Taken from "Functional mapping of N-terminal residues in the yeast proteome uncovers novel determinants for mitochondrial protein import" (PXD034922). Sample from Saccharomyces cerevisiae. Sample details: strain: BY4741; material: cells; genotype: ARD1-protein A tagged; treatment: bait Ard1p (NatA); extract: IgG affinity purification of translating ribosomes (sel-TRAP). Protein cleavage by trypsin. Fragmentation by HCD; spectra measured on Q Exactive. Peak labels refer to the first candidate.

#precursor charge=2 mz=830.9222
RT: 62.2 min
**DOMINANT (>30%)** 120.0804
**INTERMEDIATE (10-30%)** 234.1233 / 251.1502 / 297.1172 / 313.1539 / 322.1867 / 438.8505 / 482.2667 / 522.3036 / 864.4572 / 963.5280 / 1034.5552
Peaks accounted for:
ion	m/z
y2	313.1539
b2	251.1502
b3	322.1867
b5	522.3036
b8	864.4572
b9	963.5280
b9²⁺	482.2667
b10	1034.5552
imm(F)	120.0804
Best hit: LHAVTIDNVAEANFF, probability 99%
Mods: none; Theoretical neutral mass: 1659.8257 Da; Precursor mass error: +2.5 ppm; Matched intensity: 80%; Bond coverage: 7 of 14; Organism: Saccharomyces cerevisiae; Precursor neutral mass: 1659.830 Da; Termini: one end was not made by the enzyme; Residues whose order the peaks leave open: L1-H2, V4-T5, I6-N8, E11-N13